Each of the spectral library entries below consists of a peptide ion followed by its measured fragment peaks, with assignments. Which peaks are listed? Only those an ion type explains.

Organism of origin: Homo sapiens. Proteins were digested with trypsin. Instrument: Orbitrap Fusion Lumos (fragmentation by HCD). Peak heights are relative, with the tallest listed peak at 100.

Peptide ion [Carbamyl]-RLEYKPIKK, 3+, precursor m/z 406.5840
```
- 129.102 (100%) y1-H2O
- 130.086 (9%) y1-NH3
- 136.076 (11%) immonium Y
- 147.113 (10%) y1
- 183.149 (11%) int PI-CO
- 200.114 (3%) b1
- 211.144 (8%) int PI
- 242.186 (4%) int IK
- 243.176 (17%) y4(2+)
- 257.197 (6%) y2-H2O
- 275.207 (18%) y2
- 292.165 (3%) int YK
- 313.198 (2%) b2
- 339.239 (7%) int KPI
- 388.291 (4%) y3
- 388.755 (3%) y6(2+)
- 400.580 (2%) prec-H2O(3+)
- 400.908 (6%) prec-NH3(3+)
- 414.245 (5%) a3
- 415.729 (5%) b6(2+)
- 425.214 (7%) b3-NH3
- 442.240 (25%) b3
- 467.334 (4%) y4-H2O
- 472.272 (2%) b7(2+)
- 485.344 (41%) y4
- 536.319 (3%) b8(2+)
- 577.309 (9%) a4
- 587.293 (2%) b4-H2O
- 588.277 (6%) b4-NH3
- 605.303 (20%) b4
- 716.372 (6%) b5-NH3
- 733.398 (10%) b5
```
Assignment confidence: 0.85